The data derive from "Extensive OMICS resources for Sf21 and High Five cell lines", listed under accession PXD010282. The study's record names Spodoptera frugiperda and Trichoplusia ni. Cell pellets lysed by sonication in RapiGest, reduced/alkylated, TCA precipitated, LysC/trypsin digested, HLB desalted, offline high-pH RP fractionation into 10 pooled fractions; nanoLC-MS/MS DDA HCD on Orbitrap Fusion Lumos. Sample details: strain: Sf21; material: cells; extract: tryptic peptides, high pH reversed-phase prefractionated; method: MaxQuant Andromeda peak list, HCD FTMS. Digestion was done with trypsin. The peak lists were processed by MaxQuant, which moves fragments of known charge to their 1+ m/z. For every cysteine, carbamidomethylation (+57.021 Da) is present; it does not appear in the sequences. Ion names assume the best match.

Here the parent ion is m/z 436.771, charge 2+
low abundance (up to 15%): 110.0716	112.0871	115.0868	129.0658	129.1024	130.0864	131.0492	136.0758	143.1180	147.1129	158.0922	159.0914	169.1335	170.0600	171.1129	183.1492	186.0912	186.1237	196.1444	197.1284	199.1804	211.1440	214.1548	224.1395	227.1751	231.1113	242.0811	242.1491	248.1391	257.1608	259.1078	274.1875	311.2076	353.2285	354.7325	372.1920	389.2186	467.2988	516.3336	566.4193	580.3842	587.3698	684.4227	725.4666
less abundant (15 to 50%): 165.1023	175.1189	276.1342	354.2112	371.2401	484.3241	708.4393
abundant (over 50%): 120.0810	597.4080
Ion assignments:
- 175.1189: y(1) +R
- 274.1875: y(2) +V
- 371.2401: y(3) +P
- 484.3241: y(4) +L
- 597.4080: y(5) +L
- 725.4666: y(6) +Q
- 276.1342: b(2) +FQ
- 389.2186: b(3) +L
- 158.0922: y(1)-NH3
- 257.1608: y(2)-NH3
- 353.2285: y(3)-H2O
- 354.2112: y(3)-NH3
- 467.2988: y(4)-NH3
- 580.3842: y(5)-NH3
- 708.4393: y(6)-NH3
- 259.1078: b(2)-NH3
- 372.1920: b(3)-NH3
- 248.1391: a(2)
- 169.1335: internal PV-CO
- 183.1492: internal LP-CO
- 197.1284: internal PV
- 199.1804: internal LL-CO
- 211.1440: internal LP
- 214.1548: internal QL-CO
- 227.1751: internal LL
- 242.1491: internal QL
- 112.0871: Imm-R-NH3
- 120.0810: Imm-F
ID: FQLLPVR (confidence 0.99)
Observed mass: 871.527 Da